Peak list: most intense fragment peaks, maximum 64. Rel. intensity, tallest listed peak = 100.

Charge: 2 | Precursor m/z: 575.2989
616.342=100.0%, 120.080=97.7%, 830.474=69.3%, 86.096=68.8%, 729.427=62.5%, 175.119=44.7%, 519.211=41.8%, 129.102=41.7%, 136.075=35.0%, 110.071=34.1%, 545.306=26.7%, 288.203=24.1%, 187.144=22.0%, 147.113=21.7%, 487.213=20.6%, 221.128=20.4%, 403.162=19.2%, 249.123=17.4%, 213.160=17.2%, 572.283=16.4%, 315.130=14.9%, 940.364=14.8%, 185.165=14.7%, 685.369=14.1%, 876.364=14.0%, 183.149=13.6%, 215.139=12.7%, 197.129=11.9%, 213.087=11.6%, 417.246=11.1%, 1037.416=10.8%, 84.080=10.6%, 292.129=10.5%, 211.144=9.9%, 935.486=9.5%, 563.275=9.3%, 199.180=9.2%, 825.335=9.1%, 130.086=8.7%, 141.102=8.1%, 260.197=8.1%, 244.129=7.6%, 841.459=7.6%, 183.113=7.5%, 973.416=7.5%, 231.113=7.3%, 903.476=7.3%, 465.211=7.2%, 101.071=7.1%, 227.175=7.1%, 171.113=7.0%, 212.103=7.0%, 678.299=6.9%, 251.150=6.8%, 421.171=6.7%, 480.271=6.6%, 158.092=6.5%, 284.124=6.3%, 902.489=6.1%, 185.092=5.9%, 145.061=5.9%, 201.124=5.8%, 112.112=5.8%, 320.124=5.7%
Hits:
1. DGFTLAQEIR, probability 0.99
Chemical formula: C50H80N14O17; Mass error: +0.6 ppm; Cleavages seen: 7 of 9; Measured neutral mass: 1148.583 Da
Peaks accounted for:
175.119 → y1
288.203 → y2
417.246 → y3
545.306 → y4
616.342 → y5
729.427 → y6
830.474 → y7
320.124 → b3
421.171 → b4
158.092 → y1-NH3
480.271 → y8-H2O++
403.162 → b4-H2O
145.061 → a2
292.129 → a3
187.144 → internal TL-CO
197.129 → internal TL-H2O
215.139 → internal TL
221.128 → internal FT-CO
231.113 → internal FT-H2O
249.123 → internal FT
86.096 → Imm-L/I
101.071 → Imm-Q
120.080 → Imm-F

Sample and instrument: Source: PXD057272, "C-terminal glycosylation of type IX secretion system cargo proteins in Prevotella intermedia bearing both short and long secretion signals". This one is from Prevotella intermedia ATCC 25611 = DSM 20706. Sample conditions: strain: ATCC 25611; medium: brain-heart infusion and tryptic soy broth with hemin, vitamin K and cysteine; time: 24 h growth. Enzymatic digestion was performed using trypsin. Instrument for these spectra: Orbitrap Fusion Lumos.